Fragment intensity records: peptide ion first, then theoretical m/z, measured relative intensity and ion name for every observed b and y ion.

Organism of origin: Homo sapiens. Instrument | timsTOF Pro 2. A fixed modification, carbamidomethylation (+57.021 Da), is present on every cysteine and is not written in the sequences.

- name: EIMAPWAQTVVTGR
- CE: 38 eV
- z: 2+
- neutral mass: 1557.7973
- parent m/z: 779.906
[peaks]
232.140;14% [y2]
243.134;31% [b2]
333.188;26% [y3]
374.174;58% [b3]
432.257;47% [y4]
445.212;41% [b4]
531.325;12% [y5]
542.264;9% [b5]
632.373;37% [y6]
728.344;7% [b6]
760.431;24% [y7]
799.381;17% [b7]
831.468;32% [y8]
927.439;17% [b8]
1017.548;15% [y9]
1028.487;8% [b9]
1114.600;100% [y10]
1185.637;10% [y11]
1226.624;1% [b11]
1316.678;7% [y12]
//

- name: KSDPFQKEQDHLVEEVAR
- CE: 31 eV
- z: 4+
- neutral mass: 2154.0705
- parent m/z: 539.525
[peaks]
331.161;14% [b3]
345.224;12% [y3]
408.235;18% [y7²⁺]
416.222;17% [b7²⁺]
428.214;26% [b4]
474.267;16% [y4]
476.764;16% [y8²⁺]
534.278;20% [y9²⁺]
575.282;11% [b5]
598.307;9% [y10²⁺]
602.286;28% [b10²⁺]
603.310;100% [y5]
662.828;15% [y11²⁺]
670.815;19% [b11²⁺]
702.378;48% [y6]
703.341;8% [b6]
726.876;47% [y12²⁺]
815.462;29% [y7]
831.436;20% [b7]
841.413;15% [b14²⁺]
864.439;16% [y14²⁺]
905.934;21% [b15²⁺]
912.966;13% [y15²⁺]
952.521;7% [y8]
1067.548;12% [y9]
//

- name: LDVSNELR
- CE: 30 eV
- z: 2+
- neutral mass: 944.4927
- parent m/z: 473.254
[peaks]
229.118;26% [b2]
288.203;23% [y2]
328.187;24% [b3]
417.246;43% [y3]
531.289;33% [y4]
618.321;100% [y5]
658.304;29% [b6]
717.389;89% [y6]
771.388;22% [b7]
832.416;87% [y7]
//

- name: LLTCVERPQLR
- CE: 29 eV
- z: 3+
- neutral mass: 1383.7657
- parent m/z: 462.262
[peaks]
335.211;49% [y5²⁺]
449.267;27% [y7²⁺]
488.254;40% [b4]
513.314;45% [y4]
529.282;34% [y8²⁺]
549.292;29% [b9²⁺]
579.806;100% [y9²⁺]
636.348;92% [y10²⁺]
669.415;35% [y5]
1210.661;29% [b10]
//

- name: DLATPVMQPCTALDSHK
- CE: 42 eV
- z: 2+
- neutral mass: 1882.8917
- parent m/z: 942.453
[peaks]
401.203;100% [b4]
597.324;55% [b6]
728.365;73% [b7]
856.423;51% [b8]
1028.483;42% [y9]
1113.507;62% [b10]
//

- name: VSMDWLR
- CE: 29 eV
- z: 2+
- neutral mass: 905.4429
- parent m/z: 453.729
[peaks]
288.203;11% [y2]
474.282;100% [y3]
589.309;37% [y4]
720.350;85% [y5]
807.382;74% [y6]
//

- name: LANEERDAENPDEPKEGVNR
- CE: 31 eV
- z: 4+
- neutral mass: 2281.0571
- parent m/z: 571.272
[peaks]
223.130;63% [y4²⁺]
400.225;100% [y7²⁺]
445.252;79% [y4]
464.746;86% [y8²⁺]
514.736;61% [b9²⁺]
557.257;54% [b5]
570.786;91% [y10²⁺]
574.294;39% [y5]
627.807;43% [y11²⁺]
702.389;49% [y6]
727.847;61% [y13²⁺]
742.318;62% [b13²⁺]
799.442;95% [y7]
828.385;51% [b7]
899.422;42% [b8]
1043.512;29% [y9]
1142.507;38% [b10]
//

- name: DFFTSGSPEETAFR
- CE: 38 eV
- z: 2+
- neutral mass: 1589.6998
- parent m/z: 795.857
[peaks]
263.103;69% [b2]
410.171;69% [b3]
494.272;79% [y4]
511.219;100% [b4]
598.251;42% [b5]
623.315;32% [y5]
655.272;47% [b6]
742.304;56% [b7]
752.357;52% [y6]
849.410;73% [y7]
936.442;48% [y8]
993.464;48% [y9]
1080.496;43% [y10]
1181.543;24% [y11]
1328.612;33% [y12]
//

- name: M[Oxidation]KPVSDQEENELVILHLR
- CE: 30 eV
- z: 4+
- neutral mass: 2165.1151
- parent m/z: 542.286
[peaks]
288.203;41% [y2]
326.219;46% [y5²⁺]
425.262;30% [y3]
472.259;17% [b4]
538.346;100% [y4]
553.838;29% [y9²⁺]
559.291;40% [b5]
618.359;36% [y10²⁺]
651.430;56% [y5]
674.318;24% [b6]
682.880;33% [y11²⁺]
750.498;32% [y6]
802.376;23% [b7]
863.583;33% [y7]
931.419;25% [b8]
992.625;34% [y8]
1106.668;31% [y9]
//

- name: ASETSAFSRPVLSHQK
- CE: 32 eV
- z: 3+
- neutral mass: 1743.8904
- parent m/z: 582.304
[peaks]
389.167;29% [b4]
412.230;20% [y3]
499.262;37% [y4]
526.304;39% [y9²⁺]
599.838;50% [y10²⁺]
635.357;100% [y11²⁺]
678.873;95% [y12²⁺]
729.397;53% [y13²⁺]
793.918;38% [y14²⁺]
808.468;51% [y7]
837.434;63% [y15²⁺]
937.437;34% [b9]
//

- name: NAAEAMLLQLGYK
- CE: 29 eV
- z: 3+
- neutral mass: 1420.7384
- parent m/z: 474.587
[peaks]
257.124;59% [b3]
386.167;100% [b4]
457.204;32% [b5]
480.282;68% [y4]
588.245;57% [b6]
608.340;65% [y5]
701.329;61% [b7]
721.424;42% [y6]
834.508;45% [y7]
965.549;51% [y8]
//

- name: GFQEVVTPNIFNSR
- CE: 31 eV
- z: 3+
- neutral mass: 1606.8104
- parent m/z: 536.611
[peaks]
376.194;100% [y3]
424.225;66% [y7²⁺]
523.262;78% [y4]
636.346;55% [y5]
660.335;37% [b6]
750.389;65% [y6]
761.383;74% [b7]
847.442;46% [y7]
858.436;45% [b8]
948.490;92% [y8]
972.479;15% [b9]
1146.627;38% [y10]
//

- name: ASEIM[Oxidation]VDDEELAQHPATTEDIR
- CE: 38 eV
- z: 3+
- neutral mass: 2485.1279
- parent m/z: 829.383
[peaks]
288.203;43% [y2]
401.203;39% [b4]
403.230;45% [y3]
548.238;49% [b5]
647.307;19% [b6]
676.352;44% [y12²⁺]
734.368;50% [y6]
805.394;40% [y14²⁺]
805.405;55% [y7]
902.458;71% [y8]
920.421;72% [y16²⁺]
969.956;100% [y17²⁺]
1039.517;24% [y9]
1043.473;42% [y18²⁺]
1099.973;74% [b20²⁺]
1100.015;79% [y19²⁺]
1135.446;70% [b10]
1156.515;37% [b21²⁺]
1167.575;21% [y10]
//